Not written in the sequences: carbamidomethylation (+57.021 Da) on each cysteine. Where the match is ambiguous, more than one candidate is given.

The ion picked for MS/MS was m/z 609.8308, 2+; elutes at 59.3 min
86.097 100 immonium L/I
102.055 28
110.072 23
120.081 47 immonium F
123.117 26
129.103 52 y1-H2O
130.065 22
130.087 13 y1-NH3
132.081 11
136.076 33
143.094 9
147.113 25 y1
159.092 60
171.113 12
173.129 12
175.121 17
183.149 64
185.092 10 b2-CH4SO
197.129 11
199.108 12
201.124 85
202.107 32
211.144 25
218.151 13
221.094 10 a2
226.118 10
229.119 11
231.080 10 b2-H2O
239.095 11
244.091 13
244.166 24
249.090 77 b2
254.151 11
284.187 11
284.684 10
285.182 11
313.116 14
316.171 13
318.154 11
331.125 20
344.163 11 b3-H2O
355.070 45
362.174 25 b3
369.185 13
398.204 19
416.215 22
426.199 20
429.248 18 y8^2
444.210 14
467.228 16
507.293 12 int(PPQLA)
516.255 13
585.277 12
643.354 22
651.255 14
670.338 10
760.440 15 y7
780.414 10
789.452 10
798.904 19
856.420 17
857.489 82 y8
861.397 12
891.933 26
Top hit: M[Oxidation]TLPPQLAFGK - 90%
Formula: C56H91N13O15S | Calculated mass: 1217.6478 Da | Error: -0.6 ppm | Bond coverage: 4 of 10 | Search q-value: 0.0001 | Source protein: peptidylprolyl isomerase (FKB9, D8LJL8)

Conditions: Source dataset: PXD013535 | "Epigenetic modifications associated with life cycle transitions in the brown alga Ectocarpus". Organism(s): Ectocarpus siliculosus. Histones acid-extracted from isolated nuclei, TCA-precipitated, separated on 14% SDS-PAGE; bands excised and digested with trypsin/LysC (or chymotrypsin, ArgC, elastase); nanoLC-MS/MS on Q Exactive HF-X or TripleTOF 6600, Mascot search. Conditions of this sample: strain: Ec32; material: histones from isolated nuclei; extract: acid-extracted histones, SDS-PAGE gel band, protease digest. The digest was prepared with trypsin. Note that the data were acquired on Q Exactive HF-X with HCD fragmentation.